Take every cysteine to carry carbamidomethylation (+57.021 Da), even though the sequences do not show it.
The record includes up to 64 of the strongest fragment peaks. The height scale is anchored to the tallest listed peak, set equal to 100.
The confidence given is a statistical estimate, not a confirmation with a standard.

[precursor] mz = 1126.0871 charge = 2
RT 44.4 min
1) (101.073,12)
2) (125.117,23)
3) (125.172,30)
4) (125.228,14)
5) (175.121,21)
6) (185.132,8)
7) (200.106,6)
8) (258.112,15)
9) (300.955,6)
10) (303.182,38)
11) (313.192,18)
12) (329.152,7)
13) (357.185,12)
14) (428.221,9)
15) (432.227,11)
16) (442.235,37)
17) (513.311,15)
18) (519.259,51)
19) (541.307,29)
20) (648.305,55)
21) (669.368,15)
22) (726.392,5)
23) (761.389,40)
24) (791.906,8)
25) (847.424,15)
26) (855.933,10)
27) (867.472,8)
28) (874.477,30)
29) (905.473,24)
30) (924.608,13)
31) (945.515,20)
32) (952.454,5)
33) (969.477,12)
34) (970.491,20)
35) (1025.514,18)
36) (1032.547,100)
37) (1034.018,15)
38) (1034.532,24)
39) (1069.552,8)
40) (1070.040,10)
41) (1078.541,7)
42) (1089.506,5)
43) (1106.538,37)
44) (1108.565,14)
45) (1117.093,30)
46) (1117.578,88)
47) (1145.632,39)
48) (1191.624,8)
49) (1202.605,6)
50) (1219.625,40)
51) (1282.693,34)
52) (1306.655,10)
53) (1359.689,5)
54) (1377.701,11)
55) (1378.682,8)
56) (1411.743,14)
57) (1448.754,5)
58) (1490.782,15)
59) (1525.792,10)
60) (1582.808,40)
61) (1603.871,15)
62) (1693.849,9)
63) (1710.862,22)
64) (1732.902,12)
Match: LAQEVQGNEHISALIESEQR [0.99]
Modified residues: none
Chemical formula: C94H155N29O35
Calculated monoisotopic mass: 2250.1240 Da
Error: +15.8 ppm
Backbone bonds with an ion: 19 of 19
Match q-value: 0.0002
Protein match: UPF0342 protein BTBSAS_90085 (yheA, A0A1D2L2L8)
Taxon: Brochothrix thermosphacta
Stretches of unproven order: none
Marked peaks: 175.121 [y1], 303.182 [y2], 432.227 [y3], 519.259 [y4], 648.305 [y5], 761.389 [y6], 874.477 [y7], 945.515 [y8], 1032.547 [y9], 1145.632 [y10], 1282.693 [y11], 1411.743 [y12], 1525.792 [y13], 1582.808 [y14], 791.906 [y14^2], 1710.862 [y15], 855.933 [y15^2], 905.473 [y16^2], 1034.018 [y18^2], 1069.552 [y19^2], 185.132 [b2], 313.192 [b3], 442.235 [b4], 541.307 [b5], 669.368 [b6], 726.392 [b7], 969.477 [b9], 1106.538 [b10], 1219.625 [b11], 1306.655 [b12], 1377.701 [b13], 1490.782 [b14], 1603.871 [b15], 1732.902 [b16], 1693.849 [y15-17], 847.424 [y15-17^2], 1025.514 [y18-17^2], 952.454 [b9-17], 1089.506 [b10-17], 1202.605 [b11-17], 1359.689 [b13-18], 513.311 [a5], 1078.541 [a10], 1191.624 [a11], 1117.578 [precursor-17^2], 200.106 [int AQ], 258.112 [int QE], 329.152 [int AQE], 357.185 [int QEV], 428.221 [int AQEV], 101.073 [Q immonium]

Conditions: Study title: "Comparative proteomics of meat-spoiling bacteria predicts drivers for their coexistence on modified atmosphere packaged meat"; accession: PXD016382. Digestion of the proteins employed trypsin. Spectra were acquired by HCD fragmentation; the instrument was Q Exactive HF-X.